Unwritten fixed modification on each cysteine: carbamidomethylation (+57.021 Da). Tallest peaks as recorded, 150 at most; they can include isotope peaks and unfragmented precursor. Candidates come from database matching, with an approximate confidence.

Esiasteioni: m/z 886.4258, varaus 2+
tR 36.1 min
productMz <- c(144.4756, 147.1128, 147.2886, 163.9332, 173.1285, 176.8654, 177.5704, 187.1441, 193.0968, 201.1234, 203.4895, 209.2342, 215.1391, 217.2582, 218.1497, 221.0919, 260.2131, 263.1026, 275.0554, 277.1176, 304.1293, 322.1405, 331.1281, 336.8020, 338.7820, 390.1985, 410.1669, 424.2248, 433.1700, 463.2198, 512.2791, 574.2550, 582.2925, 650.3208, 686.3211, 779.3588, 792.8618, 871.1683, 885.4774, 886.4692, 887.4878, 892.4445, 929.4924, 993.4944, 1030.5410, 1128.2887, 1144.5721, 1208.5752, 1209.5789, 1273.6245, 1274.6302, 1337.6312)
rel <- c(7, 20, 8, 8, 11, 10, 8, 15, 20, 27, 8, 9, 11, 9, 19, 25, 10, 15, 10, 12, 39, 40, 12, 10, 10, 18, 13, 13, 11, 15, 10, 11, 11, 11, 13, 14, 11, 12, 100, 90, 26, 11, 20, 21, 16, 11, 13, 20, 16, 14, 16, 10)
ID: GYTLENTTIEM(+15.99)LGN(+0.98)AK
ID confidence: confident
Modified residues: oxidation on M11 and deamidation on N14; Elemental formula: C75H122N18O29S; Monoisotopic mass: 1770.8346 Da; Explained intensity: 44%; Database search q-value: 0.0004; Protein: Chaperonin GroEL (groEL, A5FIV1); Protein's organism: Flavobacterium johnsoniae; Stretches of unproven order: G1-Y2, N6-T7, M11-L12, G13-N14
Marked peaks:
147.1128 → y1
218.1497 → y2
390.1985 → y4
650.3208 → y6
892.4445 → y8
1208.5752 → y11
1337.6312 → y12
221.0919 → b2
322.1405 → b3
779.3588 → b7
993.4944 → b9
201.1234 → y2-NH3
929.4924 → y9-CH4SO
1030.5410 → y10-CH4SO
1273.6245 → y12-CH4SO
304.1293 → b3-H2O
193.0968 → a2
187.1441 → internal TL-CO
215.1391 → internal TL
1209.5789 → y11 13C
1274.6302 → y12-CH4SO 13C

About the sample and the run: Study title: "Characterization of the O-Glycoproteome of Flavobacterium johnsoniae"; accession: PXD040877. The sample originates from Flavobacterium johnsoniae UW101. Recorded for this sample: strain: UW101; extract: SDS-PAGE gel bands, trypsin digest. The proteins had been digested by trypsin. The mass spectrometer was Orbitrap Fusion Lumos.